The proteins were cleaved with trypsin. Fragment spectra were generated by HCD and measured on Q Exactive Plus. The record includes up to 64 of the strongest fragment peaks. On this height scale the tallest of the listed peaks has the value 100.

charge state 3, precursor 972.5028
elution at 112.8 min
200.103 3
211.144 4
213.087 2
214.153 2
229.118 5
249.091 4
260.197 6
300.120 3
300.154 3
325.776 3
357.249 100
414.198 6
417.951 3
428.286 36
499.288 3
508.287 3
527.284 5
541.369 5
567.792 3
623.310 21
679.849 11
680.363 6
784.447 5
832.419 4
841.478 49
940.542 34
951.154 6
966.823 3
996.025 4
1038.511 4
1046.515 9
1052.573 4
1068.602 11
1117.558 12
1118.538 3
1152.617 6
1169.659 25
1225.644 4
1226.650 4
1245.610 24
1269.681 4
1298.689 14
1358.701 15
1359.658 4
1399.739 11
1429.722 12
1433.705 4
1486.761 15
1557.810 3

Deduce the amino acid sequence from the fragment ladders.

The precursor is at m/z 972.5028, its charge is 3+, and its neutral mass is 2914.487 Da.

From a start of water plus a proton (19.018), the y ions read from the C-terminal end:
y2 260.197: +241.179 = a gap that may be K + L/I (this step gives no order)
y3 357.249: +97.052 = P
y4 428.286: +71.037 = A
y5 541.369: +113.083 = L/I
y7 784.447: +243.078 = a gap that may be D + Q, or E + N (this step gives no order)
y8 841.478: +57.031 = G
y9 940.542: +99.064 = V
y10 1068.602: +128.060 = Q
y11 1169.659: +101.057 = T
y12 1298.689: +129.030 = E
y13 1399.739: +101.050 = T
y14 1486.761: +87.022 = S
y15 1557.810: +71.049 = A
Interval from the last y ion to the full peptide (MH+): 1357.68 = an unresolved gap

b series read N-terminus first; origin at a proton (1.007):
b2 229.118: +228.111 = a gap that may be D + L/I, or E + V, or M + P (this step gives no order)
b3 300.154: +71.036 = A
b4 414.198: +114.044 = N
b5 527.284: +113.086 = L/I
b 1046.515: +519.231 = an unresolved gap
b 1117.558: +71.043 = A
b 1245.610: +128.052 = Q
b 1358.701: +113.091 = L/I
b 1429.722: +71.021 = A

These steps get as far as <gap 228.111>ANL<gap 519.231>AQLASTETQVG<gap 243.078>LAP<gap 241.179>, leaving the gaps open. Mass does not tell L from I, so L stands for either.

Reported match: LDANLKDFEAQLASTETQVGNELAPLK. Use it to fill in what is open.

Gap 228.111 -> LD (228.111)
Gap 519.231 -> KDFE (519.233)
Gap 243.078 -> NE (243.086)
Gap 241.179 -> LK (241.179)
Peptide mass: 2914.492 Da (calculated).

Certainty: secure, 99%
Matched peaks: 200.103 = AQ internal; 211.144 = PL internal; 229.118 = b2; 260.197 = y2; 300.154 = b3; 357.249 = y3; 414.198 = b4; 428.286 = y4; 499.288 = a5; 527.284 = b5; 541.369 = y5; 623.310 = b11²⁺; 679.849 = b12²⁺; 784.447 = y7; 841.478 = y8; 940.542 = y9; 966.823 = precursor-NH3³⁺; 1046.515 = b9; 1068.602 = y10; 1117.558 = b10; 1152.617 = y11-NH3; 1169.659 = y11; 1245.610 = b11; 1298.689 = y12; 1358.701 = b12; 1399.739 = y13; 1429.722 = b13; 1486.761 = y14; 1557.810 = y15